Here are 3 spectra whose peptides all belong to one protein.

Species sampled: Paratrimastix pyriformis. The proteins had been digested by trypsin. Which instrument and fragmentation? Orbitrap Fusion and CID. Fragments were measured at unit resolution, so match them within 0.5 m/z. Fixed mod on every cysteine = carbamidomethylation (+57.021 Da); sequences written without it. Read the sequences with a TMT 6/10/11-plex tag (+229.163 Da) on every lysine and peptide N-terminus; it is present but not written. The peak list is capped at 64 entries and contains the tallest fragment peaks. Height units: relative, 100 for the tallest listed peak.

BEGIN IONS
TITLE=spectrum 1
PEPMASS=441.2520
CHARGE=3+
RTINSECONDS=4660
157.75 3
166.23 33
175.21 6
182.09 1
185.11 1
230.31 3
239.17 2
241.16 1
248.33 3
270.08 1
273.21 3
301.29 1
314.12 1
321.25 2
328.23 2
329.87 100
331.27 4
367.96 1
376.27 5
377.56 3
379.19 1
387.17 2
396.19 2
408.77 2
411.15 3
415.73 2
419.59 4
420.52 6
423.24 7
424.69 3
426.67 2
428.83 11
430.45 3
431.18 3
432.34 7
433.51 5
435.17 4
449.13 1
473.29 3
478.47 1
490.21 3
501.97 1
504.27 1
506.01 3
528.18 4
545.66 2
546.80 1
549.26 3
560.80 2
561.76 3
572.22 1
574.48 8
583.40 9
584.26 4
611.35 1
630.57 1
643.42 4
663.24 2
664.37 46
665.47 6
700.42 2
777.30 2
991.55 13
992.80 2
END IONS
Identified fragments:
166.23: y2 2+ or b1 2+
175.21: y1
273.21: y4 2+
329.87: y5 2+
549.26: b3
574.48: b8 2+
664.37: b4
665.47: b4 isotope
991.55: y8 or b7
Likeliest peptide: TFADIVDRR - 0.98

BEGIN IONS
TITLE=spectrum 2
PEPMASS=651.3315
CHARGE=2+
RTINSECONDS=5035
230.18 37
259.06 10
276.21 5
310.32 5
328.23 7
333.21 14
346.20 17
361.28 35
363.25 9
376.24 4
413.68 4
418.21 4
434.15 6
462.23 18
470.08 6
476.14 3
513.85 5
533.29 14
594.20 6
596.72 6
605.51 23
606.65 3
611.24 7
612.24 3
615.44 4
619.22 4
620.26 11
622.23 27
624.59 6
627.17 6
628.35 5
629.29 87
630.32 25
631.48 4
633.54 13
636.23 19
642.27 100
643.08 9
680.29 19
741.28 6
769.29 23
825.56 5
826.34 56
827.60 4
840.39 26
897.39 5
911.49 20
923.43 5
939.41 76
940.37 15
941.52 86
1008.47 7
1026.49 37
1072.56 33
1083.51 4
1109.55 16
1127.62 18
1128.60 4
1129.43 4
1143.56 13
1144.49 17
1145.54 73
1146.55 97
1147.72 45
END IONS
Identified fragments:
259.06: y2-NH3
276.21: y2
333.21: a1
346.20: y3-NH3
361.28: b1
363.25: y3
434.15: a2
462.23: b2
476.14: y4
533.29: y5
594.20: a3
622.23: b3
642.27: precursor-H2O 2+
680.29: y6
769.29: b4
826.34: b5
840.39: y7
911.49: a6
923.43: y8-H2O
939.41: b6
940.37: b6 isotope
941.52: y8
1008.47: b7-H2O
1026.49: b7
1109.55: b8-H2O
1127.62: b8
1128.60: b8 isotope
Likeliest peptide: MTCFGISTR - 0.99

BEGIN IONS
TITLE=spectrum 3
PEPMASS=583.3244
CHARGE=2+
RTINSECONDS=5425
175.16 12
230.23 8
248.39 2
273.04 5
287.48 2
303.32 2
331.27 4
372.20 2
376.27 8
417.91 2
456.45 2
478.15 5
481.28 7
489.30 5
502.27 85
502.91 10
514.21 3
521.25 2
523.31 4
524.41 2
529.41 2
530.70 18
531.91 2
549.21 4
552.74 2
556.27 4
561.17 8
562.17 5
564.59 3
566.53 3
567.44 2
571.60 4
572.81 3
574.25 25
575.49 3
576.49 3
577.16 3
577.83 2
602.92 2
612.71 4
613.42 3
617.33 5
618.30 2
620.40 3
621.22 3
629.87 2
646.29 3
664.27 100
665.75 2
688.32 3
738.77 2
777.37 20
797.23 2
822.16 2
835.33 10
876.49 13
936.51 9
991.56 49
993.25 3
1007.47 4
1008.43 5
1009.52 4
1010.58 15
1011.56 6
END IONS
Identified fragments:
175.16: y1
273.04: y2-NH3
303.32: a1
331.27: b1
478.15: b2
502.27: y4
549.21: b3
574.25: precursor-H2O 2+
617.33: y5
618.30: y5 isotope
646.29: b4-H2O
664.27: b4
688.32: y6
777.37: b5
835.33: y7
876.49: b6
991.56: b7
Likeliest peptide: TFADIVDR - 0.99

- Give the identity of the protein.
  proline--tRNA ligase (PAPYR_8004, A0ABQ8UBN1).

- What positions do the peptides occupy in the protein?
  TFADIVDR (106-113), TFADIVDRR (106-114), MTCFGISTR (341-349).

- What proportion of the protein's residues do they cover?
  The peptides include 18 of the 570 residues of the protein (3%).